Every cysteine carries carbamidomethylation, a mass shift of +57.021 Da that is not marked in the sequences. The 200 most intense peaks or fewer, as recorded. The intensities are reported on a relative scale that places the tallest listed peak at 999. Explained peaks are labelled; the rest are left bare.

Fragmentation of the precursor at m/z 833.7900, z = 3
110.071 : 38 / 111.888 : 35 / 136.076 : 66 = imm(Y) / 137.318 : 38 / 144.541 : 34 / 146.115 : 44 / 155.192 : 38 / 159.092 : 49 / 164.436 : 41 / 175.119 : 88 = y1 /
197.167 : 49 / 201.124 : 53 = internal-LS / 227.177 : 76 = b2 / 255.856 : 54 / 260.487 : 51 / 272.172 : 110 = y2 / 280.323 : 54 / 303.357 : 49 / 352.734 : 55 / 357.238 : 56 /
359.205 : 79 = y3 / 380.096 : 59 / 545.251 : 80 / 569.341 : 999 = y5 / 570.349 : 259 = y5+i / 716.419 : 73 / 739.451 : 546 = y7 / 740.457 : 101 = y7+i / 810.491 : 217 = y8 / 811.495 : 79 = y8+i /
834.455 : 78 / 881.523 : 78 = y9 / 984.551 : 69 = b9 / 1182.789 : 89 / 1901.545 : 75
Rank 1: LLAPLSFQNPVYQM[+15.9949]AAGLPLSPR
Reliability: fairly confident, 90%
PTMs: oxidation on M14
Calculated monoisotopic mass: 2498.3356 Da
Error: +5.0 ppm
Bond coverage: 9 of 22
Precursor neutral mass: 2498.348 Da
Residues the ladder does not order: A3-N9, P10-M14, G17-L18, P19-L20

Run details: Derived from Homo sapiens. Fragmentation used: HCD.